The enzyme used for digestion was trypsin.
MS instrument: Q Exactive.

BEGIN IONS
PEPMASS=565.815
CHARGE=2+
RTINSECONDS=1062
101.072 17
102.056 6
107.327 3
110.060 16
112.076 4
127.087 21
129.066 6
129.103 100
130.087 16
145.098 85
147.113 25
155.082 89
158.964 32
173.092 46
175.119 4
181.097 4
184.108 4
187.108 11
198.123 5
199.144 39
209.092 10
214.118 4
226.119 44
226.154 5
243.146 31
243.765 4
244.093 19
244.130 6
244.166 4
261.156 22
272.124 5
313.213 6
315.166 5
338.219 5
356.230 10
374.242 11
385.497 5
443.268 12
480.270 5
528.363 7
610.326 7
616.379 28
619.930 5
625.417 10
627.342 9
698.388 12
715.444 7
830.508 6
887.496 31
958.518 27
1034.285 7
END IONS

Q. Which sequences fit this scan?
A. ATAGDVNKLNK, probability 99%

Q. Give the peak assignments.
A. y_1 147.113 | y_2 261.156 | y_3 374.242 | y_5 616.379 | y_6 715.444 | y_8 887.496 | b_2 173.092 | b_3 244.130 | y_1-H2O 129.103 | y_1-NH3 130.087 | y_2-H2O 243.146 | y_3-H2O 356.230 | b_2-H2O 155.082 | b_3-H2O 226.119 | a_2 145.098 | int. AG-CO 101.072 | int. AG 129.066 | int. VN 214.118 | int. AGD 244.093 | int. GDV 272.124

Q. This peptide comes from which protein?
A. Manganese transporter (troA, A0A0B7GTA8, Treponema phagedenis), residues 72 to 82.